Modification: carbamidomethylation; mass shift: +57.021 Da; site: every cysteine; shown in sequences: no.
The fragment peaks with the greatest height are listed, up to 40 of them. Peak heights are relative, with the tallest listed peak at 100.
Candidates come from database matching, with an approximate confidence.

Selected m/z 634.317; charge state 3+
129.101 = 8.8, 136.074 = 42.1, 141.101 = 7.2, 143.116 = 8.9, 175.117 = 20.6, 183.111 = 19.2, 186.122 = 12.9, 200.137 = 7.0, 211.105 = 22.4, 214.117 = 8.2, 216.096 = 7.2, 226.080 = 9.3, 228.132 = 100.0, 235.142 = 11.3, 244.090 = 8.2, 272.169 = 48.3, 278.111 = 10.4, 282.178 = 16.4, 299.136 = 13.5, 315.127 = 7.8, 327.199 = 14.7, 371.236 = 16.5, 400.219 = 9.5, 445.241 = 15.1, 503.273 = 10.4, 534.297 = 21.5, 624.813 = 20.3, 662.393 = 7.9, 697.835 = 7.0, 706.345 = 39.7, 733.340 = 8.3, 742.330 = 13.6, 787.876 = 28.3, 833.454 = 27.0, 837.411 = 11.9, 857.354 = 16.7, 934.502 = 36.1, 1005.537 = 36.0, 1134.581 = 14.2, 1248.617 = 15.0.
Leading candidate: INVYYNEATGGNYVPRA
Assignment confidence: 90%
PTMs: none | Chemical formula: C85H125N23O27 | Share of listed intensity explained: 35% | Protein's organism: Homo sapiens | Neutral mass: 1899.929 Da
Explained peaks:
129.101 = 8.8 none, 136.074 = 42.1 immonium Y, 141.101 = 7.2 none, 143.116 = 8.9 none, 175.117 = 20.6 none, 183.111 = 19.2 none, 186.122 = 12.9 none, 200.137 = 7.0 a2, 211.105 = 22.4 none, 214.117 = 8.2 none, 216.096 = 7.2 none, 226.080 = 9.3 none, 228.132 = 100.0 none, 235.142 = 11.3 none, 244.090 = 8.2 none, 272.169 = 48.3 none, 278.111 = 10.4 none, 282.178 = 16.4 none, 299.136 = 13.5 none, 315.127 = 7.8 none, 327.199 = 14.7 none, 371.236 = 16.5 none, 400.219 = 9.5 none, 445.241 = 15.1 none, 503.273 = 10.4 y10 2+, 534.297 = 21.5 none, 624.813 = 20.3 y12 2+, 662.393 = 7.9 none, 697.835 = 7.0 y13-NH3 2+, 706.345 = 39.7 y13 2+, 733.340 = 8.3 none, 742.330 = 13.6 none, 787.876 = 28.3 y14 2+, 833.454 = 27.0 none, 837.411 = 11.9 y15 2+, 857.354 = 16.7 none, 934.502 = 36.1 y9, 1005.537 = 36.0 y10, 1134.581 = 14.2 y11, 1248.617 = 15.0 y12.

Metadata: The sample comes from Homo sapiens. How were the ions fragmented? By HCD.